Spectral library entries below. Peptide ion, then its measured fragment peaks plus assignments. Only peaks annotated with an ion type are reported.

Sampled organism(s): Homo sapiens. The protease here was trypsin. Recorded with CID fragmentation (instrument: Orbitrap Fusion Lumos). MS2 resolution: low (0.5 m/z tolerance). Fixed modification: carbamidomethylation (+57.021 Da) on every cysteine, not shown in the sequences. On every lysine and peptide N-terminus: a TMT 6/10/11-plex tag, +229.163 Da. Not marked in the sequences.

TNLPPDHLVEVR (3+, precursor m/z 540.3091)
274.25 = 55 (y2)
403.27 = 9 (y3)
425.36 = 9 (b6-H2O++ or y7-H2O++)
445.36 = 21 (b2)
502.54 = 90 (y4 or b7++)
531.76 = 100 (y9++)
534.74 = 62 (precursor-H2O+++)
550.52 = 8 (b8-H2O++)
558.44 = 63 (b3)
559.56 = 69 (b8++)
609.28 = 25 (b9++)
615.42 = 29 (y5)
637.60 = 7 (b4-H2O)
752.49 = 9 (y6 or b5)
867.58 = 25 (y7 or b6)
964.57 = 15 (y8)
ID confidence: very strong

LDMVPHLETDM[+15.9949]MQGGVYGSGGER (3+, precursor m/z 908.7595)
458.30 = 30 (b2)
461.90 = 67 (b6++)
518.27 = 18 (b7++)
562.29 = 39 (y6)
563.35 = 12 (y6 13C)
583.07 = 54 (b8++)
589.38 = 24 (b3)
633.55 = 18 (b9++)
688.46 = 100 (b4)
689.43 = 40 (b4 13C)
691.17 = 98 (b10++)
725.40 = 62 (y7)
726.39 = 26 (y7 13C)
764.65 = 60 (b11++)
830.21 = 46 (b12++)
881.67 = 70 (y9)
882.55 = 21 (y9 13C)
894.24 = 60 (b13++)
922.59 = 28 (b6)
923.56 = 14 (b6 13C)
938.49 = 72 (y10)
939.53 = 39 (y10 13C)
1000.83 = 63 (b16++)
1019.34 = 36 (y19++)
1035.71 = 15 (b7)
1036.72 = 10 (b7 13C)
1049.55 = 14 (y11-NH3)
1050.50 = 11 (y11-NH3 13C)
1066.56 = 32 (y11)
1067.53 = 27 (y11 13C)
1154.43 = 15 (b19++)
1197.59 = 22 (y12)
1198.58 = 17 (y12 13C)
1276.03 = 24 (b22++)
1344.61 = 21 (y13)
1560.68 = 14 (y15)
1689.72 = 11 (y16)
1690.70 = 14 (y16 13C)
ID confidence: strong

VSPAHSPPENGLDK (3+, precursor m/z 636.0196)
376.37 = 12 (y1)
404.83 = 11 (b6++)
491.32 = 4 (y2)
501.42 = 4 (y7++)
549.88 = 100 (y8++)
584.46 = 13 (b4)
593.39 = 18 (y9++)
623.56 = 12 (b10++)
630.13 = 34 (precursor-H2O+++)
661.54 = 7 (y4)
721.53 = 17 (b5)
722.46 = 4 (b5 13C)
765.80 = 8 (b13++)
775.61 = 4 (y5)
790.48 = 3 (b6-H2O)
808.55 = 44 (b6)
809.60 = 3 (b6 13C)
1001.62 = 6 (y7)
1098.70 = 7 (y8)
ID confidence: very strong

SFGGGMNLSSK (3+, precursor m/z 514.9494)
376.33 = 16 (y1)
377.35 = 1 (y1 13C)
380.46 = 3 (y5-H2O++)
383.73 = 4 (b6++)
389.35 = 3 (y5++)
440.85 = 12 (b7++)
463.38 = 30 (y2)
483.38 = 5 (y7++)
488.47 = 2 (b8-H2O++)
497.37 = 100 (b8++)
509.03 = 15 (precursor-H2O+++)
550.40 = 47 (y3)
551.38 = 3 (y3 13C)
575.45 = 16 (b10-H2O++)
584.46 = 4 (b10++)
635.45 = 5 (b5)
663.46 = 3 (y4)
766.42 = 7 (b6)
880.44 = 13 (b7)
881.46 = 1 (b7 13C)
ID confidence: very strong

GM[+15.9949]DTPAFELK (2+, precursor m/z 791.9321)
376.31 = 10 (y1)
489.39 = 17 (y2)
549.32 = 45 (b3)
618.44 = 8 (y3)
650.32 = 9 (b4)
765.73 = 100 (y4)
783.05 = 19 (precursor-H2O++)
933.65 = 30 (y6)
1034.68 = 87 (y7)
1094.57 = 11 (b8)
ID confidence: very strong

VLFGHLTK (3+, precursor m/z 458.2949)
355.33 = 3 (y4-H2O++)
364.34 = 5 (y4++)
376.37 = 14 (y1)
392.39 = 100 (b5++)
442.44 = 3 (b2)
448.83 = 22 (b6++)
452.42 = 86 (precursor-H2O+++)
477.37 = 74 (y2)
478.35 = 5 (y2 13C)
490.39 = 4 (b7-H2O++)
499.42 = 11 (b7++)
572.54 = 7 (y3-H2O)
589.46 = 5 (b3)
590.47 = 39 (y3)
591.44 = 4 (y3 13C)
646.45 = 36 (b4)
647.47 = 4 (b4 13C)
783.52 = 10 (b5)
ID confidence: very strong